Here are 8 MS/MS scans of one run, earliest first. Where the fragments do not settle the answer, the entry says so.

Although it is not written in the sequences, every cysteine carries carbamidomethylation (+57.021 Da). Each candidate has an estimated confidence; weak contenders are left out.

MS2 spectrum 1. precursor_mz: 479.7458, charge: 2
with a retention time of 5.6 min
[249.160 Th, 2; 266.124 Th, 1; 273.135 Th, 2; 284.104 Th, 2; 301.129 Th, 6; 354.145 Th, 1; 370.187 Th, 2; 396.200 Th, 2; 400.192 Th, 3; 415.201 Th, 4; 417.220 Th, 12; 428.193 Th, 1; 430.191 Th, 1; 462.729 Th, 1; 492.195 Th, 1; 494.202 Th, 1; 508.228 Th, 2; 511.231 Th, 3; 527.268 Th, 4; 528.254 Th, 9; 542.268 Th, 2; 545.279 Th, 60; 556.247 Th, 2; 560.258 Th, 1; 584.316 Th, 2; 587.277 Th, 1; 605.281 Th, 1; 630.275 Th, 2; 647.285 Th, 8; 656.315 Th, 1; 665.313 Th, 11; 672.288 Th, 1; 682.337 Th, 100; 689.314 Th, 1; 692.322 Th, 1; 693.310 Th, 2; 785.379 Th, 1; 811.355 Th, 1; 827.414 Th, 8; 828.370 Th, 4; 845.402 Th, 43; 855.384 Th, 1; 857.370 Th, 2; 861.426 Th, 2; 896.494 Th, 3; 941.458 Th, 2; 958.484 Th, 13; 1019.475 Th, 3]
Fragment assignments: a2 at 249.160, internal HQ at 266.124, internal YH-CO at 273.135, internal YH at 301.129, b3-H2O at 396.200, y3-NH3 at 400.192, y3 at 417.220, internal HQNQ at 508.228, y4-H2O at 527.268, y4-NH3 at 528.254, b4 at 542.268, y4 at 545.279, b5 at 656.315, y5-NH3 at 665.313, y5 at 682.337, y6-NH3 at 828.370, y6 at 845.402, prec at 958.484
Ranking:
1. IYHQNQR - secure, 99%

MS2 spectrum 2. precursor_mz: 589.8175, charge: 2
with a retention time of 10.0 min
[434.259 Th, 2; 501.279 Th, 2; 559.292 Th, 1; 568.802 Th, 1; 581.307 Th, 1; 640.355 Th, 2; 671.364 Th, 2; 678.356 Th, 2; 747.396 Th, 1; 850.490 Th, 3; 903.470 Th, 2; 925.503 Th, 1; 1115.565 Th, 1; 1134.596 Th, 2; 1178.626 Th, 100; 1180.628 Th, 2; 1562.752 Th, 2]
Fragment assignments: y7^2 at 434.259, y4 at 501.279, prec-NH3^2 at 581.307, y5-NH3 at 640.355, b6 at 678.356, y7-NH3 at 850.490, b8 at 903.470, prec at 1178.626
Ranking:
1. [Gln->pyro-Glu]-QAEPLRPQTR - probable, 90%

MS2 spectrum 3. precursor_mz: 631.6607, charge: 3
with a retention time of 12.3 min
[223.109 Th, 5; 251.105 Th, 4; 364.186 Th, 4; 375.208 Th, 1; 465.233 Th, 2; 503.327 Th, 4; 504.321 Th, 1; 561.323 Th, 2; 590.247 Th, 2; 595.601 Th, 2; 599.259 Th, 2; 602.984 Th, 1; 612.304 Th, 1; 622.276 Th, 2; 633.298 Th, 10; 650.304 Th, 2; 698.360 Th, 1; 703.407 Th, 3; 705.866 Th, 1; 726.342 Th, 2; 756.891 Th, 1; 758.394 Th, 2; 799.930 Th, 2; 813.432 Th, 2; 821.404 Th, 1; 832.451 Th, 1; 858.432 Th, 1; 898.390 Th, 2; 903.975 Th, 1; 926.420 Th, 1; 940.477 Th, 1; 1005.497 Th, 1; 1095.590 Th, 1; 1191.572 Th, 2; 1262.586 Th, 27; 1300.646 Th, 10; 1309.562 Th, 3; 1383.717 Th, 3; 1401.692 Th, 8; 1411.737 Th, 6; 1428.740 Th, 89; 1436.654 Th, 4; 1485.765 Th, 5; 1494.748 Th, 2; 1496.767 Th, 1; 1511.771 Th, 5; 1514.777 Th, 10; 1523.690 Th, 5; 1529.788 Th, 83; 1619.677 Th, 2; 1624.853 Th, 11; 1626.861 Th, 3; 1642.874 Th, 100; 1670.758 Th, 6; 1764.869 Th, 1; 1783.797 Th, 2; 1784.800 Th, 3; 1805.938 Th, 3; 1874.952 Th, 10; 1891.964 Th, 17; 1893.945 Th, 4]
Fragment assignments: a2 at 223.109, b2 at 251.105, b3 at 364.186, b4 at 465.233, y4 at 503.327, y6 at 703.407, y12-H2O^2 at 705.866, internal PVRDEE at 726.342, y13-NH3^2 at 756.891, y14-NH3^2 at 813.432, y7 at 832.451, y12 at 1428.740, y13-H2O at 1511.771, y13 at 1529.788, y14-H2O at 1624.853, y14 at 1642.874, y15 at 1805.938
Ranking:
1. SYLTPVRDEEAESLRK - probable, 90%

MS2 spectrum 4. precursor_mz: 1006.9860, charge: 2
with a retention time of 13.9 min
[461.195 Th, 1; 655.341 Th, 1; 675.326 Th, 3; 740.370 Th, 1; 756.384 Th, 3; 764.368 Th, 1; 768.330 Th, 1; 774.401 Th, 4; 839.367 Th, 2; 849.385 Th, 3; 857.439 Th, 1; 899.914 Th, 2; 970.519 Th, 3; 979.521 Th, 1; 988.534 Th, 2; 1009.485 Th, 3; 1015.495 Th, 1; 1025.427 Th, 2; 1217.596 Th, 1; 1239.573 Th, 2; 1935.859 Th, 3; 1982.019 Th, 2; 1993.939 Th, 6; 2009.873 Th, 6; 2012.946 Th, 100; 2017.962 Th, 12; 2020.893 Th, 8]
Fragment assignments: b7 at 675.326, b8-H2O at 756.384, y7 at 768.330, b8 at 774.401, y8 at 839.367, y17^2 at 849.385, b9-H2O at 857.439, y18^2 at 899.914, b10-H2O at 970.519, b10 at 988.534, y10 at 1025.427, y12 at 1239.573, prec at 2012.946
Ranking:
1. TLTSSGQVTLGEACSASTSR - probable, 90%

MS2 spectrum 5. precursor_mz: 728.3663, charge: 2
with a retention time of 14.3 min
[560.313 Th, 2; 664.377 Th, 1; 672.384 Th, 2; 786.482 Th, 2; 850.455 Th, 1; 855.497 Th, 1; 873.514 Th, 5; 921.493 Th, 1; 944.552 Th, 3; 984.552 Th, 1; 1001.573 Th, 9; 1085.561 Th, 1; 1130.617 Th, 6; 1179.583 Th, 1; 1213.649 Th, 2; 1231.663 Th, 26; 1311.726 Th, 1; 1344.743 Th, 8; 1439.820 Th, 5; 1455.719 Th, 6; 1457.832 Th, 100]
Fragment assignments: y5 at 664.377, y6 at 850.455, y7 at 921.493, y9 at 1179.583, prec at 1455.719
Ranking:
1. IYEEAWTKYPR - probable, 90%

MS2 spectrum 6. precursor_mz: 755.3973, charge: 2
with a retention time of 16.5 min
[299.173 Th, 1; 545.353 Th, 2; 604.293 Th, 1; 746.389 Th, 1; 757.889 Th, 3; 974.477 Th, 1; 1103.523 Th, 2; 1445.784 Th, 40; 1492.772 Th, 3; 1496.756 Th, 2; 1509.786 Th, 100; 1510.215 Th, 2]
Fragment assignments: y4 at 545.353, prec-H2O^2 at 746.389, prec at 1509.786
Ranking:
1. GAAGALM[Oxidation]VYDITRR - uncertain, 60%

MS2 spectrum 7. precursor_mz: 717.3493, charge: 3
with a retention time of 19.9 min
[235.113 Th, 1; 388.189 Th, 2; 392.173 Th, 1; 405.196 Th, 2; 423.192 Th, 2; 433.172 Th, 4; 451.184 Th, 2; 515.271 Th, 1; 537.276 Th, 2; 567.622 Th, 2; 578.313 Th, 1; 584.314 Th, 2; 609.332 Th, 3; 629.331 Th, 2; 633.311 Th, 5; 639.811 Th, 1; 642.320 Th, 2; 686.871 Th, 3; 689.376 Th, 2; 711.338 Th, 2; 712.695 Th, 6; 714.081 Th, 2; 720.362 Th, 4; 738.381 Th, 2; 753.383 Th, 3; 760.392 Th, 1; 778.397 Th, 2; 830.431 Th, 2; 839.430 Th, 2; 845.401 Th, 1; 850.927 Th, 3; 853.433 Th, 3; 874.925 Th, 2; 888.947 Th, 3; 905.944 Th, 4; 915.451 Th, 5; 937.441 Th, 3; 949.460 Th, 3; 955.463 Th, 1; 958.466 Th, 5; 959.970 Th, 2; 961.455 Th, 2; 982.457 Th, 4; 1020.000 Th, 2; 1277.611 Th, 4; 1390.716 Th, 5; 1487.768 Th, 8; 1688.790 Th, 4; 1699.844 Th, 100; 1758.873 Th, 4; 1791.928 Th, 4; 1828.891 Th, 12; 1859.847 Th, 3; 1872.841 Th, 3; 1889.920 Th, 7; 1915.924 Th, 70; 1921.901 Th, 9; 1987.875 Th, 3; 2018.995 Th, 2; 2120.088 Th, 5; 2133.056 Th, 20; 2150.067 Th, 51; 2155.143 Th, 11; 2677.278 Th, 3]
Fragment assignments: a4 at 423.192, b4-H2O at 433.172, b4 at 451.184, y11^2 at 686.871, y5 at 689.376, prec-H2O^3 at 711.338, y15-H2O^2 at 905.944, y16-H2O^2 at 949.460, y16^2 at 958.466, y12 at 1487.768, y14 at 1699.844, y15 at 1828.891, y16 at 1915.924
Ranking:
1. SFSEPDDAVERDIILQCR - probable, 90%

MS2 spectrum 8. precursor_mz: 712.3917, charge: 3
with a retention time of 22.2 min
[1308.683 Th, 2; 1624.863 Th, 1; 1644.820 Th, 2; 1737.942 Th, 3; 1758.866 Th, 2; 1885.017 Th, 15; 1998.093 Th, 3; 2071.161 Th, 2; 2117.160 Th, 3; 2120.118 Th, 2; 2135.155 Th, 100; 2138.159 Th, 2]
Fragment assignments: y11 at 1308.683, y14 at 1624.863, y15 at 1737.942, y16 at 1885.017, y17 at 1998.093, prec at 2135.155
Ranking:
1. HLFLTSKPM[Oxidation]VYLVNLSEK - probable, 90%

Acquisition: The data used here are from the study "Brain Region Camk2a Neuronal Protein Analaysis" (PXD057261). The sample was taken from Mus musculus. Conditions of this sample: extract: BONCAT-labelled protein enrichment (DBCO beads). Proteolytic enzyme: trypsin. Acquisition was done on timsTOF Pro.